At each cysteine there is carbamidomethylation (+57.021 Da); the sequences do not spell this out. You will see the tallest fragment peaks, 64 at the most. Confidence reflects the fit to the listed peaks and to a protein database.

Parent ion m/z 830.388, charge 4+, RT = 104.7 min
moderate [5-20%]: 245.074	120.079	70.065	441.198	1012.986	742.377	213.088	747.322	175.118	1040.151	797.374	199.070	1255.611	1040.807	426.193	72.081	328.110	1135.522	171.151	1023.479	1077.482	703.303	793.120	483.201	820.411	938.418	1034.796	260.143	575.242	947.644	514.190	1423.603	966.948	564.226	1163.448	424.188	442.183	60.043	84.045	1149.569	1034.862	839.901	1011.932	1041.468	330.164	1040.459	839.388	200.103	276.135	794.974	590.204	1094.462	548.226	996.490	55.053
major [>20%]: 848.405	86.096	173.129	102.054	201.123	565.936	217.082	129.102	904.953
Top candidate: TVPFNTDQFDESEIPDDIMKFPETEAFR
Estimated probability: 90%
PTMs: none
Molecular formula: C148H216N34O51S
Explained intensity: 66%
Cleavages seen: 8 of 27
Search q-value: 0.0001
Protein: ABC-type iron(III) transport system,substrate-binding protein (sfuA, I3R5I9)
Residues: 182-209
Measured neutral mass: 3317.523 Da
Residues whose order the peaks leave open: T1-V2, P3-E11, S12-E13, P15-D16, D17-I18, M19-K20, F21-F27
Annotation:
y14++ 848.405
immonium L/I 86.096
a2+ 173.129
immonium E 102.054
b2+ 201.123
y14+++ 565.936
internal TD 217.082
y15++ 904.953
immonium F 120.079
immonium P 70.065
internal IPDD 441.198
y17++ 1012.986
y12++ 742.377
internal PD 213.088
y1+ 175.118
y26+++ 1040.151
internal TD-H2O 199.070
y10+ 1255.611
immonium V 72.081
internal PFNTDQ 703.303
internal MK 260.143
immonium S 60.043
immonium E-H2O 84.045
y14-NH3++ 839.901
internal SEI 330.164
y14-H2O++ 839.388
internal QF 276.135
y8+ 996.490

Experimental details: The biological source of the sample is Haloferax mediterranei ATCC 33500. The sample: strain: R-4 (ATCC 33500); material: membrane fraction (detergent micelles); genotype: wild type; treatment: anaerobic with 50 mM nitrate (denitrifying); time: 6 days anaerobic incubation; medium: 20% salt water with 0.5% yeast extract; extract: Triton X-100 solubilised membrane proteins; method: reversed-phase peptide LC, positive ESI QTOF, Auto MS/MS. The digestion used trypsin. Fragmentation: CID.